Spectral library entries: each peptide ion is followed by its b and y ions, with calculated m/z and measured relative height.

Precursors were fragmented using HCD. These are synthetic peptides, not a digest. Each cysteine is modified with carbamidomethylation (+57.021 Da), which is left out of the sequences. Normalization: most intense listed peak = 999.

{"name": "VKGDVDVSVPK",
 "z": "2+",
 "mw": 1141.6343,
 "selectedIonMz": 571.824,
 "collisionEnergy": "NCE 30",
 "mz": [147.113, 228.171, 244.166, 285.192, 343.234, 400.219, 430.266, 499.287, 522.290, 529.334, 614.314, 644.361, 713.383, 743.430, 800.415, 858.457, 899.483, 915.478, 1043.573],
 "intensity": [50, 190, 749, 10, 40, 50, 50, 30, 699, 90, 60, 70, 50, 80, 140, 40, 200, 999, 40],
 "ion": ["y1", "b2", "y2", "b3", "y3", "b4", "y4", "b5", "y10++", "y5", "b6", "y6", "b7", "y7", "b8", "y8", "b9", "y9", "y10"]}

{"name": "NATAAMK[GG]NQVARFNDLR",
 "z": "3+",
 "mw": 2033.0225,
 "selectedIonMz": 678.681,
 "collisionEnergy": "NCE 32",
 "mz": [175.119, 186.087, 287.135, 288.203, 358.172, 410.725, 429.209, 446.243, 495.778, 517.273, 559.807, 616.828, 664.341, 737.897, 759.386, 803.418, 838.936, 874.455, 924.979, 960.497],
 "intensity": [100, 220, 60, 999, 20, 10, 20, 20, 10, 40, 20, 130, 20, 210, 20, 410, 629, 759, 589, 70],
 "ion": ["y1", "b2", "b3", "y2", "b4", "y6++", "b5", "y7++", "y8++", "y4", "y9++", "y10++", "y5", "y11++", "b13++", "y12++", "y13++", "y14++", "y15++", "y16++"]}

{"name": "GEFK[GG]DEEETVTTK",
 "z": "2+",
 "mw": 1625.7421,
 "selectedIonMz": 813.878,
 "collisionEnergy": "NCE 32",
 "mz": [147.113, 187.071, 248.160, 334.140, 349.208, 448.277, 549.324, 576.278, 647.312, 678.367, 720.846, 785.368, 807.409, 936.452, 1051.479, 1293.617],
 "intensity": [250, 190, 320, 50, 709, 90, 210, 120, 170, 150, 310, 90, 210, 350, 999, 170],
 "ion": ["y1", "b2", "y2", "b3", "y3", "y4", "y5", "b4", "y10++", "y6", "y11++", "y12++", "y7", "y8", "y9", "y10"]}

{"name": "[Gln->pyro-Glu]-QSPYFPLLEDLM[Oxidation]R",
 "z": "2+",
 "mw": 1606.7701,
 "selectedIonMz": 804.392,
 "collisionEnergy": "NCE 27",
 "mz": [175.119, 296.124, 322.154, 435.238, 459.187, 501.768, 550.265, 575.302, 606.256, 679.308, 703.309, 705.360, 792.392, 816.393, 905.476, 1002.529, 1149.597],
 "intensity": [20, 200, 10, 30, 529, 180, 60, 130, 130, 120, 20, 60, 100, 20, 40, 999, 60],
 "ion": ["y1", "b3", "y2", "y3", "b4", "y8++", "y4", "y9++", "b5", "y5", "b6", "y11++", "y6", "b7", "y7", "y8", "y9"]}

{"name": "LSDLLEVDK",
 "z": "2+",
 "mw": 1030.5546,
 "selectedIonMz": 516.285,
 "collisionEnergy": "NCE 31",
 "mz": [147.113, 201.123, 262.140, 316.150, 361.208, 429.234, 490.251, 542.318, 603.335, 716.419, 831.446, 918.478],
 "intensity": [60, 320, 160, 260, 220, 90, 240, 20, 380, 250, 759, 999],
 "ion": ["y1", "b2", "y2", "b3", "y3", "b4", "y4", "b5", "y5", "y6", "y7", "y8"]}

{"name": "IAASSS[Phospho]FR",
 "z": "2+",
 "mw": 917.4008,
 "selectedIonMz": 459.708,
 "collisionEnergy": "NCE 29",
 "mz": [175.119, 185.128, 256.166, 322.187, 576.218, 663.250, 734.287, 805.324],
 "intensity": [240, 999, 100, 330, 60, 250, 639, 609],
 "ion": ["y1", "b2", "b3", "y2", "y4", "y5", "y6", "y7"]}

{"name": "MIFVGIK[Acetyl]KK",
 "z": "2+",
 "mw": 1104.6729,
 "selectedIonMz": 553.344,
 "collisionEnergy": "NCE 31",
 "mz": [147.113, 245.132, 275.208, 308.213, 357.747, 392.200, 431.281, 445.313, 487.823, 491.269, 548.290, 558.397, 615.419, 714.487, 861.556, 974.640],
 "intensity": [30, 500, 60, 20, 50, 250, 490, 130, 130, 20, 20, 60, 689, 400, 999, 80],
 "ion": ["y1", "b2", "y2", "y5++", "y6++", "b3", "y7++", "y3", "y8++", "b4", "b5", "y4", "y5", "y6", "y7", "y8"]}

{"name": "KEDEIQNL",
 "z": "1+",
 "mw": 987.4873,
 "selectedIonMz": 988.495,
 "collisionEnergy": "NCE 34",
 "mz": [132.102, 246.145, 258.145, 373.172, 374.203, 487.287, 502.214, 615.298, 743.357, 857.400],
 "intensity": [40, 80, 310, 509, 160, 40, 619, 999, 529, 240],
 "ion": ["y1", "y2", "b2", "b3", "y3", "y4", "b4", "b5", "b6", "b7"]}

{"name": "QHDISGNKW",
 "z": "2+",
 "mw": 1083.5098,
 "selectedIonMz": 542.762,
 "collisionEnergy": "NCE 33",
 "mz": [205.097, 266.125, 333.192, 381.152, 440.717, 447.235, 478.733, 494.236, 504.257, 581.268, 591.289, 638.289, 704.373, 752.332, 819.400, 880.427, 956.458],
 "intensity": [730, 442, 672, 288, 307, 96, 384, 135, 269, 135, 999, 135, 384, 230, 999, 154, 96],
 "ion": ["y1", "b2", "y2", "b3", "b8++", "y3", "y8++", "b4", "y4", "b5", "y5", "b6", "y6", "b7", "y7", "b8", "y8"]}

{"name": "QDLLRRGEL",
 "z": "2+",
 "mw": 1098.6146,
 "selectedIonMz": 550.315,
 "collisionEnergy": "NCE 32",
 "mz": [132.102, 244.093, 357.177, 372.230, 391.735, 428.772, 474.267, 484.767, 486.285],
 "intensity": [80, 60, 50, 240, 50, 999, 70, 330, 30],
 "ion": ["y1", "b2", "b3", "y6++", "b6++", "y7++", "y4", "b8++", "y8++"]}

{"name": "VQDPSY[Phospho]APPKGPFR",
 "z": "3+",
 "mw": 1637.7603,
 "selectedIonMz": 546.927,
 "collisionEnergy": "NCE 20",
 "mz": [228.134, 343.161, 399.735, 435.253, 476.262, 600.284, 648.810, 706.324, 798.462],
 "intensity": [250, 170, 20, 10, 10, 20, 639, 999, 30],
 "ion": ["b2", "b3", "y7++", "y8++", "y4", "y10++", "y11++", "y12++", "y7"]}

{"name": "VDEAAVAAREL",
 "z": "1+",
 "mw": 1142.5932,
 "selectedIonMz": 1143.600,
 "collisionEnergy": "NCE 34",
 "mz": [215.103, 261.145, 344.145, 415.182, 417.246, 486.219, 488.283, 559.320, 585.288, 656.325, 658.388, 727.362, 729.425, 800.462, 883.463, 929.505, 1012.506, 1044.532],
 "intensity": [60, 10, 100, 140, 60, 370, 60, 70, 120, 70, 40, 20, 40, 310, 160, 999, 60, 20],
 "ion": ["b2", "y2", "b3", "b4", "y3", "b5", "y4", "y5", "b6", "b7", "y6", "b8", "y7", "y8", "b9", "y9", "b10", "y10"]}

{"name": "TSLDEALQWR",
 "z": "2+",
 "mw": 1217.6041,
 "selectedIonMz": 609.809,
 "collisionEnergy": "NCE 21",
 "mz": [175.119, 189.087, 302.171, 361.198, 417.198, 489.257, 515.769, 546.241, 559.285, 602.341, 617.278, 673.378, 730.362, 802.421, 858.420, 917.448, 1030.532, 1044.500, 1117.564],
 "intensity": [224, 534, 121, 517, 258, 586, 879, 155, 103, 568, 224, 603, 190, 448, 155, 999, 586, 69, 34],
 "ion": ["y1", "b2", "b3", "y2", "b4", "y3", "y8++", "b5", "y9++", "y4", "b6", "y5", "b7", "y6", "b8", "y7", "y8", "b9", "y9"]}

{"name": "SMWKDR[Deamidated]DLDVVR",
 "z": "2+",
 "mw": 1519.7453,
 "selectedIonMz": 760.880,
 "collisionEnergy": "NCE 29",
 "mz": [175.119, 219.080, 274.187, 373.256, 405.159, 488.283, 533.254, 558.804, 601.367, 648.281, 651.844, 716.394, 873.479, 988.506, 1116.601, 1148.504, 1302.680],
 "intensity": [280, 170, 60, 410, 210, 160, 40, 430, 519, 260, 689, 999, 200, 699, 280, 50, 60],
 "ion": ["y1", "b2", "y2", "y3", "b3", "y4", "b4", "y9++", "y5", "b5", "y10++", "y6", "y7", "y8", "y9", "b9", "y10"]}